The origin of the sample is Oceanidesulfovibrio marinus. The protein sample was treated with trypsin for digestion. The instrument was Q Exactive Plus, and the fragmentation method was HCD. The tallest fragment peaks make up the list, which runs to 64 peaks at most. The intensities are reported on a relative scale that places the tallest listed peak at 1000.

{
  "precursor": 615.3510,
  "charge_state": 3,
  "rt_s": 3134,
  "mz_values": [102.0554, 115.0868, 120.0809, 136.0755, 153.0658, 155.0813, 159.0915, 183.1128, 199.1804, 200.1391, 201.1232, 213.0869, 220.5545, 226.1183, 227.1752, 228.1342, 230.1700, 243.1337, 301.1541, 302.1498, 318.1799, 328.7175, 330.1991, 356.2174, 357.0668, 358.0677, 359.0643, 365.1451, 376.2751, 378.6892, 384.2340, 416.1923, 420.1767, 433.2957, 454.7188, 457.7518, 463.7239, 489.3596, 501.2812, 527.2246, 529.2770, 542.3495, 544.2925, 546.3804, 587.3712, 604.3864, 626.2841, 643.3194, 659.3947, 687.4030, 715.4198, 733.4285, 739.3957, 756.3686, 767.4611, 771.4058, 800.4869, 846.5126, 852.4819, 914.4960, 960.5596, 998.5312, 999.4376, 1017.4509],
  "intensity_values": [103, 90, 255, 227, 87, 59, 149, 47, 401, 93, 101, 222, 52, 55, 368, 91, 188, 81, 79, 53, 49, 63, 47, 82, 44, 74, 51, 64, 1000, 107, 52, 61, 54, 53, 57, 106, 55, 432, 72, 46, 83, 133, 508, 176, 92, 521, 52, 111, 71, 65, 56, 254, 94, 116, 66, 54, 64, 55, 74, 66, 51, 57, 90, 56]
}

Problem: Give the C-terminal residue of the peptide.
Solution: It is lysine (K).

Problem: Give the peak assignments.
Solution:
mz,ion
376.2751,y1 +K[+229.1629]
489.3596,y2 +I
604.3864,y3 +D
733.4285,y4 +E
846.5126,y5 +L
960.5596,y6 +N
227.1752,b2 +LL
356.2174,b3 +E
771.4058,b8
998.5312,b10 +IN
715.4198,y4-H2O
199.1804,a2
155.0813,int(PG)
200.1391,int(IN-CO)
228.1342,int(IN)
243.1337,int(LE)
302.1498,int(PGF)
416.1923,int(PGFGG)
529.2770,int(PGFGGI)
102.0554,immonium E
120.0809,immonium F
230.1700,intact tag

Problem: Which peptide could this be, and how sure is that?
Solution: LLEPGFGGINLEDIK[+229.1629]
Assignment confidence: secure, 99%

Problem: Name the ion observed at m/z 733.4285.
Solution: The signal at m/z 733.4285 corresponds to y4, namely the last 4 residues (EDIK), charge 1+.

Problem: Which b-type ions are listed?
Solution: b2, b3, b8 and b10.

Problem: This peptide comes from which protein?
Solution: Malate dehydrogenase (E8L03_13895, A0ABX6NIA6), residues 125 to 139; number of other genes with the same peptide: 1.

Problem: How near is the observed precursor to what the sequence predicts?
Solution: The mass error is +1.0 ppm, as the calculated m/z is 615.3504.